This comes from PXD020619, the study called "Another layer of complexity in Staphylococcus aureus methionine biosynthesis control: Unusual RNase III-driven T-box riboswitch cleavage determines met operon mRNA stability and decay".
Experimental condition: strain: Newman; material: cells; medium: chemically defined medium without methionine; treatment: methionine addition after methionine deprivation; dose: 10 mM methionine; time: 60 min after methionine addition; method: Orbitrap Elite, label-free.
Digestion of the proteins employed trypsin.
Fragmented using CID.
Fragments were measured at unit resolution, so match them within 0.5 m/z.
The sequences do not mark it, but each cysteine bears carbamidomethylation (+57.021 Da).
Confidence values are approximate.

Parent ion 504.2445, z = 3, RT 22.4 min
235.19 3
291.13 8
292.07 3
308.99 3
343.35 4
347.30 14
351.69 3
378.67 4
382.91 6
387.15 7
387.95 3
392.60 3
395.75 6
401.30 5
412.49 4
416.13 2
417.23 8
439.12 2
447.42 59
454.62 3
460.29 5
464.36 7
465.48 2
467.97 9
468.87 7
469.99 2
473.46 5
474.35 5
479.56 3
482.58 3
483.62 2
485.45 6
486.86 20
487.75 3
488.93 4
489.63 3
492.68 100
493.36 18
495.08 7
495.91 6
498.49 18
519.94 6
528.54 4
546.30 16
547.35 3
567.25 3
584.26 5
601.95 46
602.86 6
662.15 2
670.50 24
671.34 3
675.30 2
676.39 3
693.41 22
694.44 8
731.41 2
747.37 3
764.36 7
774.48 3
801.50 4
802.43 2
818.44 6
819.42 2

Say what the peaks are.
417.23: y3 +NKR; 546.30: y4 +E; 693.41: y5 +F; 347.30: y5^2; 764.36: y6 +A; 601.95: y9^2 +FQY; 670.50: y10^2 +H; 447.42: y10^3; 584.26: b5; 818.44: b7 +YA; 498.49: precursor-H2O^3; 547.35: y4 iso1; 694.44: y5 iso1; 819.42: b7 iso1

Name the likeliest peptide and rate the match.
GNHFQYAFENKR
Posterior probability: 0.99
Also possible: none found

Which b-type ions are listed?
b5 and b7.